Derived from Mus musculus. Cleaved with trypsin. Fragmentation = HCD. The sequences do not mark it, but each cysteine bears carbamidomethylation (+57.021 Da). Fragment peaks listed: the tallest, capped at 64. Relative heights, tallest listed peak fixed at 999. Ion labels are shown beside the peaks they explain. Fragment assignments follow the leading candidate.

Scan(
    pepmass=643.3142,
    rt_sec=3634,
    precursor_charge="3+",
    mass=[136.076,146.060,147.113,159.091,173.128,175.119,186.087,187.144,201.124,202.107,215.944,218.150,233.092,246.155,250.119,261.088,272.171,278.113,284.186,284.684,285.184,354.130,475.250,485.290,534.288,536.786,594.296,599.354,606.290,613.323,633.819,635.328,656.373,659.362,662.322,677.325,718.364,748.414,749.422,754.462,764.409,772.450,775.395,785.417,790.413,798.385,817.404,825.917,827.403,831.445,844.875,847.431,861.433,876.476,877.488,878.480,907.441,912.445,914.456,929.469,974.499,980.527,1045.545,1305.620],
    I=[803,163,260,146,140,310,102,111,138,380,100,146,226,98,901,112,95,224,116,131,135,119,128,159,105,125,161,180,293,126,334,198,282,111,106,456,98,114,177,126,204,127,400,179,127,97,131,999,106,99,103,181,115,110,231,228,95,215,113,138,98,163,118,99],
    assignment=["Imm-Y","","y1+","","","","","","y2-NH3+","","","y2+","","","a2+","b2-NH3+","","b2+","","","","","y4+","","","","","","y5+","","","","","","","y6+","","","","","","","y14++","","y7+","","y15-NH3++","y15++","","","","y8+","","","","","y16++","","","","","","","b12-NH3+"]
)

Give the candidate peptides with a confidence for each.
NYTGDRLNFGLAMEQAK - high, 99%

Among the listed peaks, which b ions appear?
b2.

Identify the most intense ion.
The ion y15++ accounts for m/z 825.917: the last 15 residues (TGDRLNFGLAMEQAK), charge 2+.

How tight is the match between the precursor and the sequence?
Error in ppm: -2.6 (calculated m/z 643.3159).